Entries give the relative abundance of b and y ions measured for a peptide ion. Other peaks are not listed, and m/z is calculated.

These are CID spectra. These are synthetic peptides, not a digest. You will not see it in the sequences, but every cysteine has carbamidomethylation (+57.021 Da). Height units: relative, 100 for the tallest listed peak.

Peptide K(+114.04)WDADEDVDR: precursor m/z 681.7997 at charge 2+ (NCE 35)
1188.480;6 b9
1120.454;12 y9
1073.453;6 b8
974.385;9 b7
934.375;100 y8
859.358;4 b6
819.348;32 y7
748.311;23 y6
730.315;13 b5
633.284;23 y5
615.289;15 b4
560.731;1 y9²⁺
544.251;16 b3
504.241;10 y4
487.696;3 b7²⁺
430.183;5 b6²⁺
429.224;24 b2
389.214;15 y3
290.146;4 y2

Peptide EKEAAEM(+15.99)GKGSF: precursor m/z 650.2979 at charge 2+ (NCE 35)
1134.510;5 b11
1047.478;8 b10
1042.451;89 y10
990.456;35 b9
913.408;74 y9
862.361;2 b8
842.371;72 y8
805.340;12 b7
771.334;45 y7
658.304;10 b6
642.292;100 y6
585.777;87 y11²⁺
567.758;82 b11²⁺
529.262;10 b5
524.242;16 b10²⁺
521.729;11 y10²⁺
495.732;5 b9²⁺
495.256;43 y5
458.225;10 b4
438.235;6 y4
421.689;6 y8²⁺
387.187;34 b3
329.656;4 b6²⁺
321.649;2 y6²⁺
310.140;7 y3
258.145;16 b2
253.118;12 y2

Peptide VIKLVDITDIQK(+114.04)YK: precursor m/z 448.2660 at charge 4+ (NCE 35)
997.593;16 b9
908.484;1 y6
882.566;1 b8
793.457;2 y5
781.518;9 b7
740.940;5 b12²⁺
725.401;5 y11²⁺
680.373;30 y4
668.434;19 b6
619.871;18 b11²⁺
564.329;69 y13³⁺
561.811;17 y8²⁺
555.842;26 b10²⁺
553.407;51 b5
552.314;81 y3
548.650;4 b13³⁺
526.635;100 y12³⁺
505.269;47 y7²⁺
499.300;92 b9²⁺
494.296;23 b12³⁺
483.936;2 y11³⁺
454.339;4 b4
441.787;2 b8²⁺
397.232;45 y5²⁺
391.263;10 b7²⁺
374.877;8 y8³⁺
341.255;8 b3
340.690;11 y4²⁺
337.182;4 y7³⁺
334.721;11 b6²⁺
310.176;40 y2
303.499;2 y6³⁺
277.207;9 b5²⁺
213.160;15 b2
184.776;24 y3³⁺
147.113;3 y1

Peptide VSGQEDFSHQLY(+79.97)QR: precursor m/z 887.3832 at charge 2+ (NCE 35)
1599.648;10 b13
1587.659;1 y12
1471.589;9 b12
1402.579;9 y10
1273.536;30 y9
1228.559;54 b11
1158.509;73 y8
1115.475;36 b10
1011.441;62 y7
987.417;39 b9
924.409;51 y6
850.358;12 b8
837.849;43 y13²⁺
800.327;6 b13²⁺
794.333;100 y12²⁺
787.350;11 y5
765.822;4 y11²⁺
763.326;12 b7
736.298;2 b12²⁺
701.793;9 y10²⁺
659.291;48 y4
637.272;7 y9²⁺
616.257;18 b6
579.758;9 y8²⁺
546.207;53 y3
501.230;4 b5
494.212;1 b9²⁺
372.188;6 b4
303.178;4 y2

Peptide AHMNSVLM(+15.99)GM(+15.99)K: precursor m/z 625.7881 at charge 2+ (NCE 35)
1104.464;7 b10
1042.473;100 y9
957.428;2 b9
911.432;48 y8
900.407;14 b8
797.390;20 y7
753.371;13 b7
710.358;9 y6
640.287;9 b6
611.289;23 y5
590.270;42 y10²⁺
552.735;1 b10²⁺
541.219;6 b5
521.740;2 y9²⁺
498.205;16 y4
479.218;2 b9²⁺
454.187;11 b4
377.189;1 b7²⁺
351.170;11 y3
340.144;31 b3
294.148;1 y2
209.103;45 b2